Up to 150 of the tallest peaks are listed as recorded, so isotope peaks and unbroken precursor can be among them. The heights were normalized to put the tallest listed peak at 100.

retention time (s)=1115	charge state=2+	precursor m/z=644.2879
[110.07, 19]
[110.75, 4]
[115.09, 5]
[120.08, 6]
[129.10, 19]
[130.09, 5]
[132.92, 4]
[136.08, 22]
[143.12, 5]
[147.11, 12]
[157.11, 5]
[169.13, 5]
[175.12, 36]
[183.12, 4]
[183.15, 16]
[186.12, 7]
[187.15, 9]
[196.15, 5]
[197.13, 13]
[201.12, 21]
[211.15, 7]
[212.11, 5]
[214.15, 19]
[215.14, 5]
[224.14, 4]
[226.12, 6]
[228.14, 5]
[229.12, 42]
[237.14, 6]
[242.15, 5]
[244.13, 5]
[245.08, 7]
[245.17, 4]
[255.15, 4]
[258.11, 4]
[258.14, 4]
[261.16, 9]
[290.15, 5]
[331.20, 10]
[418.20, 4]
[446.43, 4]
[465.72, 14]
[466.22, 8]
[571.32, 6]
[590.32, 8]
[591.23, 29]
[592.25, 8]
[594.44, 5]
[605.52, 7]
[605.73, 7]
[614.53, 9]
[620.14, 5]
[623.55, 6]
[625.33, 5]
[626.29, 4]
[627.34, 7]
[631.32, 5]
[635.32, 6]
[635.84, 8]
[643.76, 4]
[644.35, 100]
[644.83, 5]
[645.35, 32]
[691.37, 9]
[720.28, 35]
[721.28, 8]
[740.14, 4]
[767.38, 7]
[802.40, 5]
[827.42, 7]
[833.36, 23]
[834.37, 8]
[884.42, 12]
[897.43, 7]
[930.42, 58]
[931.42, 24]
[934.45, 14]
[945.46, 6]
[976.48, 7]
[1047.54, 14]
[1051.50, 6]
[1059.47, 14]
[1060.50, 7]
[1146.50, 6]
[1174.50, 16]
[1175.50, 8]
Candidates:
- IDEPLEGS[Formyl]EDR, good
Mass error: -1.1 ppm
Explained intensity: 35%
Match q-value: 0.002
From protein: Heterogeneous nuclear ribonucleoprotein K (HNRNPK, P61978)
Residues: 423-433
Order not fixed by the main ion series: G7-E9
Labelled peaks: 157.11 (y1-H2O), 175.12 (y1), 201.12 (a2), 229.12 (b2), 290.15 (y2), 465.72 (y8++), 466.22 (y8++ M+1), 591.23 (y5), 720.28 (y6), 721.28 (y6 M+1), 833.36 (y7), 930.42 (y8), 931.42 (y8 M+1), 1059.47 (y9), 1174.50 (y10), 1175.50 (y10 M+1)

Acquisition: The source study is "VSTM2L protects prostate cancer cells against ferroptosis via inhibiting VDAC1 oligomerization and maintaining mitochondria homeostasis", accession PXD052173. Sample organism: Homo sapiens. Sample details: strain: LNCaP; material: cells; health: prostate cancer; genotype: overexpression of Flag-VDAC1; treatment: anti-Flag pull-down of VDAC1; extract: anti-Flag immunoprecipitate, gel bands. Protein cleavage by trypsin. Fragment spectra were generated by HCD and measured on Q Exactive HF.